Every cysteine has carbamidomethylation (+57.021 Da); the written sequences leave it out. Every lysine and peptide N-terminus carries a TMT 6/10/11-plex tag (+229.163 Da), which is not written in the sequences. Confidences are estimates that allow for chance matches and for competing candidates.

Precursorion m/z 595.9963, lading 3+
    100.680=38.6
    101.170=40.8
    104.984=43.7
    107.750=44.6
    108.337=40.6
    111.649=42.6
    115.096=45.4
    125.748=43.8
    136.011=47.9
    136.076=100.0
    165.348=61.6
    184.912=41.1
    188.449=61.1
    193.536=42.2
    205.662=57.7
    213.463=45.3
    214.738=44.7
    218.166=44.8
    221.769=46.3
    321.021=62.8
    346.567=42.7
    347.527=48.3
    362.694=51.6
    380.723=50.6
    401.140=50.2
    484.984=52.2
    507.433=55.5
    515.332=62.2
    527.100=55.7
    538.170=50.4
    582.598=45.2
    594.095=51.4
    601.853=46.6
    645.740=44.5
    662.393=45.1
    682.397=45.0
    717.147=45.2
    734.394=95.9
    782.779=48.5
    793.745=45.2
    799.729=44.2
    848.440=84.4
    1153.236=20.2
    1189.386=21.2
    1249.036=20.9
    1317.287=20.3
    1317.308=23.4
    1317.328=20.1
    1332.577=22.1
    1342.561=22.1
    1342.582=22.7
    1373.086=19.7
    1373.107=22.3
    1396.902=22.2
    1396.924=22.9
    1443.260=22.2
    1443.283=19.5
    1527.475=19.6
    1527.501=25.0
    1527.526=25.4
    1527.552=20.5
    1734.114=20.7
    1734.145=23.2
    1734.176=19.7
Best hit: DFLENYIFLAVGR (prob. 0.90)
Modifications: only the fixed ones | Molecular formula: C82[13C]4H129N18[15N]O22 | Calculated mass: 1784.9664 Da | Bonds covered: 4 of 12 | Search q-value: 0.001 | Taxon: Mytilus galloprovincialis | Precursor neutral mass: 1784.967 Da
Peaks accounted for: [(136.076, "immonium Y"), (515.332, "y5"), (662.393, "y6"), (734.394, "b4"), (848.440, "b5")]

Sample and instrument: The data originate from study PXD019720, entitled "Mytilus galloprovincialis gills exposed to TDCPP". Taxon: Mytilus galloprovincialis. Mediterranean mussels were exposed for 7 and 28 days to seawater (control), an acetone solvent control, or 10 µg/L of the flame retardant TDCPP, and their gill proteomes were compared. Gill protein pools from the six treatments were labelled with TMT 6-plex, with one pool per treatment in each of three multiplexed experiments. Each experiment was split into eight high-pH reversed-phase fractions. Conditions of this sample: run type: fraction series; material: gills; mixed conditions: control, solvent control (acetone) and TDCPP 10 µg/L at 7 and 28 days; extract: high pH reversed-phase peptide fraction; fraction: fraction 7. Digestion enzyme: trypsin. MS used: LTQ Orbitrap Elite.